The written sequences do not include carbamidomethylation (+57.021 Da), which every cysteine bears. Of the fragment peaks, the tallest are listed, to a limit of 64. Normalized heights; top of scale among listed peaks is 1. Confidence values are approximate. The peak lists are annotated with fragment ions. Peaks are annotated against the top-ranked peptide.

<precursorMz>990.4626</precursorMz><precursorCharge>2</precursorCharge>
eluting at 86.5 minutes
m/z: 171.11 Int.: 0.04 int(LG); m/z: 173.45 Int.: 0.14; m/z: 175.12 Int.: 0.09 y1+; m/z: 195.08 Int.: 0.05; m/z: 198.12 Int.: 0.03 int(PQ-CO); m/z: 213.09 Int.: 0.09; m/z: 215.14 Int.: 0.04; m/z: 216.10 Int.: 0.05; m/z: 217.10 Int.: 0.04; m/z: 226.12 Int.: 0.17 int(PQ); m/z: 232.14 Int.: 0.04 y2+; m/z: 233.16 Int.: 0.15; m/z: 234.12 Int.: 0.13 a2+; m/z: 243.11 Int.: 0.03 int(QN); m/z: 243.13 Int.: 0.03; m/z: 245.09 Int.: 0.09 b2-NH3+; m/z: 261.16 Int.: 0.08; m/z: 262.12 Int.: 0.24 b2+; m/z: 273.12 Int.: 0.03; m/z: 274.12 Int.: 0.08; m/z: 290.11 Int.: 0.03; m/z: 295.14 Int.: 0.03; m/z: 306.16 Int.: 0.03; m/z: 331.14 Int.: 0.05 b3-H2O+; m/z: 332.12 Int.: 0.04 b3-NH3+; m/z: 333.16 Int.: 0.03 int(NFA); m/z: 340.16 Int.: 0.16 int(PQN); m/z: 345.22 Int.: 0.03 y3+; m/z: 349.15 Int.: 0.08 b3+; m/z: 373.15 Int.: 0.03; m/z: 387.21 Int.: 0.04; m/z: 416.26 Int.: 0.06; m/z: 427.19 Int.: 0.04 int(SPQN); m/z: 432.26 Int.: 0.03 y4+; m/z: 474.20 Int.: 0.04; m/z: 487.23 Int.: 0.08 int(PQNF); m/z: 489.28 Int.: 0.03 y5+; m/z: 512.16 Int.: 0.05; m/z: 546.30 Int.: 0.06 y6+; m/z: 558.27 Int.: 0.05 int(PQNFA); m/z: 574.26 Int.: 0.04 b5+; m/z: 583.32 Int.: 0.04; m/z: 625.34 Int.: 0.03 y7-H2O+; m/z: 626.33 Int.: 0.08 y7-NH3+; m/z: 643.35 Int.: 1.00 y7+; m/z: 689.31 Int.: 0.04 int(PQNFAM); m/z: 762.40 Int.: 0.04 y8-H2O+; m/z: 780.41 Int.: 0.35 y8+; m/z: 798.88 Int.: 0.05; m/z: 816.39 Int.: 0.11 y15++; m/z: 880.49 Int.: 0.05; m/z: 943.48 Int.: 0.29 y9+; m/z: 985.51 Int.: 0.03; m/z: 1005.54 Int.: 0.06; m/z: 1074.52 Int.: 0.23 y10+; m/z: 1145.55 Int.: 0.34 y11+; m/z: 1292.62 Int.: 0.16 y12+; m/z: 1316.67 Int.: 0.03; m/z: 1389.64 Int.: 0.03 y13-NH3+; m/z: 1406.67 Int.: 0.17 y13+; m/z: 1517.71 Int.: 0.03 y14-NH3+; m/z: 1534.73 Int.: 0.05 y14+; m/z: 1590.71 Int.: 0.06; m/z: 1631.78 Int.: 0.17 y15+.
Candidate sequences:
* NFSPQNFAMYHPGGSLGR, 0.99
Elemental formula: C88H126N26O25S
Calculated monoisotopic mass: 1978.9108 Da
Precursor error: -0.1 ppm
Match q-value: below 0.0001
From protein: Sugar isomerase, KpsF/GutQ family (kdsD, D5REE4)
Residues: 177-194
Measured neutral mass: 1978.911 Da

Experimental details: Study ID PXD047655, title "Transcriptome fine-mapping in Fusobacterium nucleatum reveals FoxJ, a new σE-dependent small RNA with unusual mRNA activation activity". The specimen is from Fusobacterium nucleatum subsp. nucleatum ATCC 23726. Conditions of this sample: strain: ATCC 23726; material: cells; genome: NZ_CP028109.1. Digestion enzyme: trypsin. Peptides were fragmented with HCD and the spectra were recorded on Orbitrap Fusion.